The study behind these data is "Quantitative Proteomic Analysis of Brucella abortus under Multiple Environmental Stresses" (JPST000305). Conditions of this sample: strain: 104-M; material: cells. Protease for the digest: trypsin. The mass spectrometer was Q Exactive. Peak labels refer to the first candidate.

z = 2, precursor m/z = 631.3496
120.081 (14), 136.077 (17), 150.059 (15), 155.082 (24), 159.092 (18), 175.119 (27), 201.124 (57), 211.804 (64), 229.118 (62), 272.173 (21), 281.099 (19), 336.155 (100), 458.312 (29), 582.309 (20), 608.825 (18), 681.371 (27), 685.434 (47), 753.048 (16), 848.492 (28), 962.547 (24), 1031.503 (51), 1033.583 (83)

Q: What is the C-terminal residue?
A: R, arginine.

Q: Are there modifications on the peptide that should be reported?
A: No modification to report.

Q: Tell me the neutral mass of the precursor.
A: Neutral mass: 1260.685 Da; formula: (m/z − 1.00728) × 2.

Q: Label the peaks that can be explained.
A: 136.077 [immonium Y]; 175.119 [y1]; 201.124 [a2]; 229.118 [b2]; 458.312 [y4]; 685.434 [y6]; 848.492 [y7]; 962.547 [y8]; 1033.583 [y9]

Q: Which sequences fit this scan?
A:
- VEANYNILLGR (confidence 0.99)

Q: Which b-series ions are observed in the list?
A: b2.

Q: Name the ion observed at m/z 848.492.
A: It is y7 at m/z 848.492: the last 7 residues (YNILLGR), charge 1+.

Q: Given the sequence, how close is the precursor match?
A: We calculate m/z 631.3486, so the error is +1.6 ppm.

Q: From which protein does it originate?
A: D-alanyl-D-alanine carboxypeptidase (BruAb1_2011, Q57AM1), residues 198 to 208.